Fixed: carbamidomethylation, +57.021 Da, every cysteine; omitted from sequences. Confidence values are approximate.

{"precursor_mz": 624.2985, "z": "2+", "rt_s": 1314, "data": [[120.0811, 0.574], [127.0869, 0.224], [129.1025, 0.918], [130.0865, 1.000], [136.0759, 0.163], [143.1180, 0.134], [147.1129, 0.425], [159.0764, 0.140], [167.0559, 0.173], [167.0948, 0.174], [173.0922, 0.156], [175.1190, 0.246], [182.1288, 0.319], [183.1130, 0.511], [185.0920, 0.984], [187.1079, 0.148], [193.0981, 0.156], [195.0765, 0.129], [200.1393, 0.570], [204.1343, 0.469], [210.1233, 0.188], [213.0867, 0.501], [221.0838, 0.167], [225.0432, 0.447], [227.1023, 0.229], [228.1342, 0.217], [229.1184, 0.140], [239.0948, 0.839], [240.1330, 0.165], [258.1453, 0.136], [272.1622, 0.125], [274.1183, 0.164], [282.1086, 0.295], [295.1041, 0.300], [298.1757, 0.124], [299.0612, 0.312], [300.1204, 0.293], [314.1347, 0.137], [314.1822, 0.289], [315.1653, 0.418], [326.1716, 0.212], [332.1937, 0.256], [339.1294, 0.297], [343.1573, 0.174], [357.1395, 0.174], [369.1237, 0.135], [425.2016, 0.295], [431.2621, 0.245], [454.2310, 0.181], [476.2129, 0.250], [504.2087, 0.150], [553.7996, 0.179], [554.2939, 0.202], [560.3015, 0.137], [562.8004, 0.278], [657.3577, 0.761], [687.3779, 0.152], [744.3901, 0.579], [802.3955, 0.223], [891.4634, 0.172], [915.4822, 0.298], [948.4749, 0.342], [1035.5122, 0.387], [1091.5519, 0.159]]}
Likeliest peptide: no reliable match
Observed mass: 1246.582 Da

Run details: The peptides come from proteins digested with trypsin. Instrument: Q Exactive HF (fragmentation by HCD).